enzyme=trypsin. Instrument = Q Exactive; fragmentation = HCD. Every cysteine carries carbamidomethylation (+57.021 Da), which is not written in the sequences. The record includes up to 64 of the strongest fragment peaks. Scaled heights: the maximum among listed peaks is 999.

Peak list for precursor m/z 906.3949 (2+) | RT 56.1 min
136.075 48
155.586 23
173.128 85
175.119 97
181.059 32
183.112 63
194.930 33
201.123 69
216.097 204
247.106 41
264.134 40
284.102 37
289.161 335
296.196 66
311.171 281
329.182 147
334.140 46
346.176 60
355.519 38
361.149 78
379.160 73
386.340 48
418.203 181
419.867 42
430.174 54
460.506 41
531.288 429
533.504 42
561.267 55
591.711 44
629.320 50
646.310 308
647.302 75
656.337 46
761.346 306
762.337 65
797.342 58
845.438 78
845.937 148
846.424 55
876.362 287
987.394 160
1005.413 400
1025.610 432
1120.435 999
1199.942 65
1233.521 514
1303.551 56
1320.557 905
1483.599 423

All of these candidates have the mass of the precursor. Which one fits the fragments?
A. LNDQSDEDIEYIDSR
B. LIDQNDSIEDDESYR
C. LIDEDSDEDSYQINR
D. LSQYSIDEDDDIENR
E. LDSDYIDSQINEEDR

It's D: LSQYSIDEDDDIENR. b and y ions matched: 1 for A, 1 for B, 2 for C, 14 for D and 1 for E.

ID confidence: 99%
Fragment assignments: y9 (1120.435) | y11 (1320.557) | y10 (1233.521) | y4 (531.288) | y12 (1483.599) | y8 (1005.413) | y2 (289.161) | y5 (646.310) | y6 (761.346) | y7 (876.362) | b3-H2O (311.171) | SQ internal (216.097) | y3 (418.203) | y8-H2O (987.394) | b3 (329.182) | y1 (175.119) | a2 (173.128) | SQY-H2O internal (361.149) | SQY internal (379.160) | b2 (201.123) | b2-H2O (183.112) | y13-H2O^2 (797.342) | b5-H2O (561.267) | y7-NH3^2 (430.174) | Imm-Y (136.075)